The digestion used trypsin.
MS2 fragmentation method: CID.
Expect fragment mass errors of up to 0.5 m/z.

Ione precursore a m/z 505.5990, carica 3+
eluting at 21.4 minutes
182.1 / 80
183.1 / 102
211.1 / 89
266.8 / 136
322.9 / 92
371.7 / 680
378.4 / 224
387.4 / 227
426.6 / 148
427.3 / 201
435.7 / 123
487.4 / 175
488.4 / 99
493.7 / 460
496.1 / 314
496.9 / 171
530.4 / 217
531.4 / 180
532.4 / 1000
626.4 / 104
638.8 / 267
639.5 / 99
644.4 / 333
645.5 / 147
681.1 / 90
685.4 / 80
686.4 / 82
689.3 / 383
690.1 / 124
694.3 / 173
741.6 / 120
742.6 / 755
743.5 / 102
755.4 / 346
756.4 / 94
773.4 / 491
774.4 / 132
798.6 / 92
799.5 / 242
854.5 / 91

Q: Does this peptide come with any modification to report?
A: Yes. Modification entry: a heavy SILAC label on R11 and a heavy SILAC label on K12.

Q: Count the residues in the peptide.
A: 12 residues in total.

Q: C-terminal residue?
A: Lysine, symbol K.

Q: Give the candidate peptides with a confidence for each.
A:
1. HTYQNEPLPNR[Label:13C(6)15N(4)]K[Label:13C(6)15N(2)] (0.99)

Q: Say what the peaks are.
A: 211.1 (a2); 266.8 (y4^2+); 322.9 (b5^2+); 371.7 (y6^2+); 378.4 (b6-H2O^2+); 387.4 (b6^2+); 493.7 (y8^2+); 530.4 (b4); 532.4 (y4); 626.4 (b5-H2O); 638.8 (y10^2+); 644.4 (b5); 645.5 (y5); 681.1 (b11^2+); 689.3 (y11^2+); 742.6 (y6); 743.5 (y6 M+1); 755.4 (b6-H2O); 756.4 (b6-H2O M+1); 773.4 (b6); 774.4 (b6 M+1); 854.5 (y7-NH3)

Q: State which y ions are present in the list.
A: y4, y5, y6, y8, y10 and y11.

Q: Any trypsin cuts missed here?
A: Missed cleavages: none.

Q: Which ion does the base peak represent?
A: m/z 532.4 is y4: the last 4 residues (PNRK), charge 1+.

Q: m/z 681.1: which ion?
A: The ion observed at m/z 681.1 is b11^2+. It represents the first 11 residues (HTYQNEPLPNR), charge 2+.